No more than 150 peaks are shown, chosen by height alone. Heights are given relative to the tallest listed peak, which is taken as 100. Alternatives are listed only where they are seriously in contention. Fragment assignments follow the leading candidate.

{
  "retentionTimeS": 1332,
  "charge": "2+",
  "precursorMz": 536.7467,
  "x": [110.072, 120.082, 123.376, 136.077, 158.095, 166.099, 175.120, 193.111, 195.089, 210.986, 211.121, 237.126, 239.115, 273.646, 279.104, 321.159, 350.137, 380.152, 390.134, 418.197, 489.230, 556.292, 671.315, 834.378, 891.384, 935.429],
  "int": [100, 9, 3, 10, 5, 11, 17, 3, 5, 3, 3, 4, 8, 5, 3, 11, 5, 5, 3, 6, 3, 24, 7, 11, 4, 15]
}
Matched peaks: 175.12 -> y1+ +R; 556.29 -> y4+ +AFY; 671.32 -> y5+ +D; 834.38 -> y6+ +Y; 935.43 -> y7+ +T; 239.12 -> b2+ +HT; 158.10 -> y1-NH3+; 321.16 -> y2-NH3+; 211.12 -> a2+; 350.14 -> internal YDA; 110.07 -> Imm-H; 120.08 -> Imm-F; 136.08 -> Imm-Y
Call: HTYDAFYR
Confidence: secure, 99%
Theoretical neutral mass: 1071.4774 Da; Explained intensity: 79%; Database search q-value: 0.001; Order taken from the database: A5-Y7

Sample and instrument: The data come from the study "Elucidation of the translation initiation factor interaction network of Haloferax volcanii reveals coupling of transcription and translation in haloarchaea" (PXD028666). This sample is of Haloferax volcanii origin. Sample conditions: material: cytoplasmic extract, nickel affinity eluate; extract: His6-tag co-affinity isolation, tryptic digest. The enzyme used for digestion was trypsin. The mass spectrometer used was LTQ Orbitrap Velos, with HCD as the fragmentation method.